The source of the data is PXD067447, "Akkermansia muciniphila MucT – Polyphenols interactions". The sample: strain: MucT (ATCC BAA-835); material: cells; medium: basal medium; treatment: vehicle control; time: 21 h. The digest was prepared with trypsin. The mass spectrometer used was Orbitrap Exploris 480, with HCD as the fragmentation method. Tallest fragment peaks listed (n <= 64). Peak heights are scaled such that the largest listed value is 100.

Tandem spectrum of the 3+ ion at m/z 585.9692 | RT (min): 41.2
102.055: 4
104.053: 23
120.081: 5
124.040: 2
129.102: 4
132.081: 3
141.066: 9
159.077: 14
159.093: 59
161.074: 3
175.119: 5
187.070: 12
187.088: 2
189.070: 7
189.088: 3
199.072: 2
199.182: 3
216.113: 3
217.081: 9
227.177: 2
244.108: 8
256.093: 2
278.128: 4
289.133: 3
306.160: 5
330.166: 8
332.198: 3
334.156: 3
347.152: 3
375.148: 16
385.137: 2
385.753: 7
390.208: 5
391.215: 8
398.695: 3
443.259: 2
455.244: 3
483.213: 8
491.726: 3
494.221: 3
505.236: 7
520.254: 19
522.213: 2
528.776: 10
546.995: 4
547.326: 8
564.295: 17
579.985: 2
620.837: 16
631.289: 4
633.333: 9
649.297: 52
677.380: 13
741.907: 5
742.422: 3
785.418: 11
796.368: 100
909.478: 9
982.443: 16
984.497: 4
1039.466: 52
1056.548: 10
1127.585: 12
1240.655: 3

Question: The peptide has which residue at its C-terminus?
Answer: Arginine (R).

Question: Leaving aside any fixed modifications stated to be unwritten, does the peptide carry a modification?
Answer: The answer is no.

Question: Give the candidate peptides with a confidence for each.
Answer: GESELIAFLYKDASGR, probability 0.99

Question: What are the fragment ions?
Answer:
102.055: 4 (E immonium)
104.053: 23 (unknown)
120.081: 5 (F immonium)
124.040: 2 (unknown)
129.102: 4 (unknown)
132.081: 3 (unknown)
141.066: 9 (unknown)
159.077: 14 (a2)
159.093: 59 (unknown)
161.074: 3 (unknown)
175.119: 5 (y1)
187.070: 12 (b2)
187.088: 2 (unknown)
189.070: 7 (unknown)
189.088: 3 (unknown)
199.072: 2 (unknown)
199.182: 3 (unknown)
216.113: 3 (unknown)
217.081: 9 (unknown)
227.177: 2 (unknown)
244.108: 8 (unknown)
256.093: 2 (b3-H2O)
278.128: 4 (unknown)
289.133: 3 (unknown)
306.160: 5 (unknown)
330.166: 8 (internal SEL)
332.198: 3 (internal IAF)
334.156: 3 (unknown)
347.152: 3 (unknown)
375.148: 16 (unknown)
385.137: 2 (b4-H2O)
385.753: 7 (unknown)
390.208: 5 (y4)
391.215: 8 (unknown)
398.695: 3 (unknown)
443.259: 2 (unknown)
455.244: 3 (y8²⁺)
483.213: 8 (unknown)
491.726: 3 (unknown)
494.221: 3 (unknown)
505.236: 7 (y5)
520.254: 19 (unknown)
522.213: 2 (unknown)
528.776: 10 (y9²⁺)
546.995: 4 (unknown)
547.326: 8 (unknown)
564.295: 17 (y10²⁺)
579.985: 2 (unknown)
620.837: 16 (y11²⁺)
631.289: 4 (unknown)
633.333: 9 (y6)
649.297: 52 (unknown)
677.380: 13 (y12²⁺)
741.907: 5 (y13²⁺)
742.422: 3 (unknown)
785.418: 11 (y14²⁺)
796.368: 100 (unknown)
909.478: 9 (y8)
982.443: 16 (unknown)
984.497: 4 (unknown)
1039.466: 52 (unknown)
1056.548: 10 (y9)
1127.585: 12 (y10)
1240.655: 3 (unknown)
Apparently also in the isolation window: MGWFEEICR [z=2] - b2 189.070, y2 278.128, b3 375.148, y3 391.215, y4 520.254, b4 522.213, y5 649.297, y6 796.368, y7 982.443, y8 1039.466